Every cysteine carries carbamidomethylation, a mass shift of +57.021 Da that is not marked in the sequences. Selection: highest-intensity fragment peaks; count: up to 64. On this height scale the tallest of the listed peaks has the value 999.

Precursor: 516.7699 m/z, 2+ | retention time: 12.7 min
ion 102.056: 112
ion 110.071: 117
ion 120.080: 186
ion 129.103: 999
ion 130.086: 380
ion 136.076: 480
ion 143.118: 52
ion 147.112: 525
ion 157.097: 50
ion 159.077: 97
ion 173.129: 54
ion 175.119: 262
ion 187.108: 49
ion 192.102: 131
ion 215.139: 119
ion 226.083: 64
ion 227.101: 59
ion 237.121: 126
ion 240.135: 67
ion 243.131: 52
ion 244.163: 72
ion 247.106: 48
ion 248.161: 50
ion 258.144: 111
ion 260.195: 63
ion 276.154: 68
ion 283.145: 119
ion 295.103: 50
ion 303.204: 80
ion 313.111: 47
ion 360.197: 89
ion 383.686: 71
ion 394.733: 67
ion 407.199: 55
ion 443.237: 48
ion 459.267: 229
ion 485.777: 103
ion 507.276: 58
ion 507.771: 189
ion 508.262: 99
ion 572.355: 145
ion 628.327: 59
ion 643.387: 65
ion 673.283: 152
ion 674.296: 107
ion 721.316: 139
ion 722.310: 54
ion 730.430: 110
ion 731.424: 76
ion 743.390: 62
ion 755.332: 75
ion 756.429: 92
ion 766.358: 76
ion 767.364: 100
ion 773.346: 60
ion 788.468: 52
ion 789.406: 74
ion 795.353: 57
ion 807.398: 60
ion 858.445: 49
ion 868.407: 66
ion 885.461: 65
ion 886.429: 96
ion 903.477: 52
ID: EDADRVSLK (95%)
Formula: C42H73N13O17; Precursor error: +0.5 ppm; Bond coverage: 4 of 8; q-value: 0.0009; Neutral mass: 1031.525 Da; Residues the ladder does not order: A3-S7
Ions assigned: 102.056 a1 | 129.103 y1-H2O | 130.086 y1-NH3 | 147.112 y1 | 215.139 y4-NH3(2+) | 260.195 y2 | 394.733 y7(2+) | 443.237 y8-H2O(2+) | 507.771 precursor-H2O(2+) | 508.262 precursor-NH3(2+) | 755.332 b7-H2O | 773.346 b7 | 788.468 y7 | 868.407 b8-H2O | 885.461 y8-H2O | 886.429 b8 | 903.477 y8

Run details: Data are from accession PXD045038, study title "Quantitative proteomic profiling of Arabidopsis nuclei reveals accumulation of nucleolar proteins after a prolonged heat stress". The sample derives from Arabidopsis thaliana. The digest was prepared with trypsin. Acquisition was done on Q Exactive Plus.